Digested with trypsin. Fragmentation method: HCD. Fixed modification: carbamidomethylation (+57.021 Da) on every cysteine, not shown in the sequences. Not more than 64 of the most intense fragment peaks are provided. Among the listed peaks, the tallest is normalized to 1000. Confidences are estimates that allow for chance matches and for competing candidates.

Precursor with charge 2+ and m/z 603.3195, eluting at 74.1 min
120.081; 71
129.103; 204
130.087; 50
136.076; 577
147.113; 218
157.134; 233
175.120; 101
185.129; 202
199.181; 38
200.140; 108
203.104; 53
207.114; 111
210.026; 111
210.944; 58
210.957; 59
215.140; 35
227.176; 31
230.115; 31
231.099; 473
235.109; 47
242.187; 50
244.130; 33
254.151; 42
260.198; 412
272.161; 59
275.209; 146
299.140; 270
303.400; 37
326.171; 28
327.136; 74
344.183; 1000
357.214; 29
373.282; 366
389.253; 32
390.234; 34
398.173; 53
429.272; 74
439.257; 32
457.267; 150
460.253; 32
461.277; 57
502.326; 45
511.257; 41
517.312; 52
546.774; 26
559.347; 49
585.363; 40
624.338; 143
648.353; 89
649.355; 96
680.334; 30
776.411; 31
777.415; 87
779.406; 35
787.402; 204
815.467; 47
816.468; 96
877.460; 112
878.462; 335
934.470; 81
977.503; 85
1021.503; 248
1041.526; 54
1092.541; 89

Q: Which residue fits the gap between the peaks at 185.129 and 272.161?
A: Gap 87.032: serine (S), residue mass 87.032.

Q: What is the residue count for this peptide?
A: Its length is 10 residues.

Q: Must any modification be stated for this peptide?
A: Negative.

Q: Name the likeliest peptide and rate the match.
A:
1. LASFYYADKK	99%

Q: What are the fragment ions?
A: 120.081: imm(F) | 129.103: y1-H2O | 130.087: y1-NH3 | 136.076: imm(Y) | 147.113: y1 | 157.134: a2 | 185.129: b2 | 254.151: b3-H2O | 272.161: b3 | 275.209: y2 | 390.234: y3 | 398.173: int(SFY) | 461.277: y4 | 511.257: y8²⁺ | 546.774: y9²⁺ | 624.338: y5 | 787.402: y6 | 934.470: y7 | 1021.503: y8 | 1092.541: y9
Looks chimeric with: YYTQMQTIR (2+, m/z 602.30): 175.120: y1 | 327.136: b2 | 389.253: y3 | 517.312: y4 | 648.353: y5 | 776.411: y6 | 877.460: y7